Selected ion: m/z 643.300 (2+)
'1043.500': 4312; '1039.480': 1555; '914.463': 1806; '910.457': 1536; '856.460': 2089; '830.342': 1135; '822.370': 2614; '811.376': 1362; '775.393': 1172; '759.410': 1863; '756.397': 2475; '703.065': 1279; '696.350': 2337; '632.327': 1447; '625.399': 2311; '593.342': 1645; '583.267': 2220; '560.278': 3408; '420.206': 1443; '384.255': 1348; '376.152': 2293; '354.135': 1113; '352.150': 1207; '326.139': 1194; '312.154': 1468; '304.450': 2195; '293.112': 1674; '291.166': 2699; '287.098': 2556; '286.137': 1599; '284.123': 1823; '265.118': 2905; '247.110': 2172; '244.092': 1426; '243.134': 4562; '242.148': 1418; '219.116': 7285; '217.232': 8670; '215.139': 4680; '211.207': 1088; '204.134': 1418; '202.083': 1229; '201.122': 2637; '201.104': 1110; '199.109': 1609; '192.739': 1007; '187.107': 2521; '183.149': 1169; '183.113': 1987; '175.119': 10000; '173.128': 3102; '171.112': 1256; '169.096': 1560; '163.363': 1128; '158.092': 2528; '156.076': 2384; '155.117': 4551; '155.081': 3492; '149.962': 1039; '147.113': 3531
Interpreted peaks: 147.113 y(1); 204.134 y(2); 291.166 y(3); 420.206 y(4); 583.267 y(5); 696.350 y(6); 811.376 y(7); 910.457 y(8); 1039.480 y(9); 247.110 b(2); 376.152 b(3); 187.107 y(2)-NH3; 183.113 b(2)-CH4SO; 312.154 b(3)-CH4SO; 219.116 a(2)
Likeliest peptide: M[+15.9949]VEVDIYESGK (99%)
PTMs: oxidation on M1
Formula: C55H88N12O21S
Calculated mass: 1284.5908 Da
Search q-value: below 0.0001
From protein: Threonylcarbamoyladenosine tRNA methylthiotransferase (CDKAL1, Q5VV42)
Protein's organism: Homo sapiens
Precursor neutral mass: 1284.585 Da
Order taken from the database: M1-V2

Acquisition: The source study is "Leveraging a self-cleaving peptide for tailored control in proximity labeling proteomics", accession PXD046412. Sample species: Homo sapiens. Conditions of this sample: material: cells; extract: streptavidin pull-down of biotinylated proteins. Digestion enzyme: trypsin. Instrument used: Q Exactive HF. Fragment peaks have been charge-reduced to 1+ wherever their charge could be determined.